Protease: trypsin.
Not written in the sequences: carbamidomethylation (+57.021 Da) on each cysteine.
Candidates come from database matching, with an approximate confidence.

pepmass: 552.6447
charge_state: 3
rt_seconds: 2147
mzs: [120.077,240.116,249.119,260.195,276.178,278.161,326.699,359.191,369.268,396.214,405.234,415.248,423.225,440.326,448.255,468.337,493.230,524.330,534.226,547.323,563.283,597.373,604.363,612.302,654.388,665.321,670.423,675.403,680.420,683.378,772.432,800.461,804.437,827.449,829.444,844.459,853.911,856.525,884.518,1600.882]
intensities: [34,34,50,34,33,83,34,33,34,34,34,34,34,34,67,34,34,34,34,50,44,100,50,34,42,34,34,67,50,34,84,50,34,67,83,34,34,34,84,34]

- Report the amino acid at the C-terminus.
  Lysine, symbol K.

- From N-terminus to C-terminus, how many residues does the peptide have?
  It has 16 residues.

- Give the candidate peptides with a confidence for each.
  RVLVETEGPAGVAVMK (confidence 0.99)

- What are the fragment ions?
  120.077 (b2-NH3^2+); 278.161 (y2); 369.268 (b3); 405.234 (b7-H2O^2+); 415.248 (y9^2+); 448.255 (y4); 468.337 (b4); 547.323 (y5); 597.373 (b5); 604.363 (y6); 675.403 (y7); 680.420 (b6-H2O); 772.432 (y8); 827.449 (b7); 829.444 (y9); 884.518 (b8)

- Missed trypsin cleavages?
  1; cleavage was missed after R1.

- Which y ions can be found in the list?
  y2, y4, y5, y6, y7, y8 and y9.

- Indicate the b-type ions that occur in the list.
  b3, b4, b5, b7 and b8.

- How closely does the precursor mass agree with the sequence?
  Calculated m/z 552.6432 implies an error of +2.8 ppm.